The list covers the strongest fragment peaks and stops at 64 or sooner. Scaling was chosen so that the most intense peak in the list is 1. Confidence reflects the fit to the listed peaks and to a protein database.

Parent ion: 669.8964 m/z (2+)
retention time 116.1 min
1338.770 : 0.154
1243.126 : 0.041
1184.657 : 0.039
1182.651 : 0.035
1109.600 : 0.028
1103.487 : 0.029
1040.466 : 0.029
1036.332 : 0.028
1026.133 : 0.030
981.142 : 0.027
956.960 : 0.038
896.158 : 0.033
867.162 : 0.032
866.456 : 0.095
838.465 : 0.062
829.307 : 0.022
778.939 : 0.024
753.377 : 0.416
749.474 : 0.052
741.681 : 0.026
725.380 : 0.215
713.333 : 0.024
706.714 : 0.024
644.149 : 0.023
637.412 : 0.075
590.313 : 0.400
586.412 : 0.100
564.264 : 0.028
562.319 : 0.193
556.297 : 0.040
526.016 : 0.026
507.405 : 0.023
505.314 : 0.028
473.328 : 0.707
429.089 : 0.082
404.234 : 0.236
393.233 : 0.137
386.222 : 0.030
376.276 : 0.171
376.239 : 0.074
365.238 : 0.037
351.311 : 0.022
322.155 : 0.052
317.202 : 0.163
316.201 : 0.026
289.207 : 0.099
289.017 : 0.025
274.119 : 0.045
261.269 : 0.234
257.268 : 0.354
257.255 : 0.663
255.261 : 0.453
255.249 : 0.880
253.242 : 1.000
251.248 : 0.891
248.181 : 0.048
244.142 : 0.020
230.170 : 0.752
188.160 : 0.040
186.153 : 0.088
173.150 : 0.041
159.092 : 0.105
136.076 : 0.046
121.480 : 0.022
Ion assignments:
376.28  y1 +K(tmt)
473.33  y2 +P
586.41  y3 +L
749.47  y4 +Y
317.20  b1 +(tmt)-S
404.23  b2 +S
590.31  b3 +W
753.38  b4 +Y
866.46  b5 +L
386.22  b2-H2O
289.21  a1
376.24  a2
562.32  a3
725.38  a4
838.47  a5
136.08  imm Y
159.09  imm W
230.17  tag ion
Peptide candidates:
1. (tmt)-SSWYLPK(tmt) - 0.99
PTMs: a TMT 6/10/11-plex tag on the N-terminus and a TMT 6/10/11-plex tag on K7; Mass error: +2.5 ppm; Explained intensity: 39%; Backbone bonds with an ion: 6 of 6; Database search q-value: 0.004; Neutral mass: 1337.778 Da; Peptide ends: one end was not made by the enzyme; Order not fixed by the main ion series: none

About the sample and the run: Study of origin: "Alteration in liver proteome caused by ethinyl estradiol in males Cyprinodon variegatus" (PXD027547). The sample originates from Cyprinodon variegatus. Conditions of this sample: run type: fraction series; material: liver; sex: male; TMT mix: 5 ethinyl estradiol 100 ng/L pools and 5 solvent control (DMSO) pools; time: 7 days exposure. The protease used was trypsin. For these measurements the instrument was LTQ Orbitrap Elite.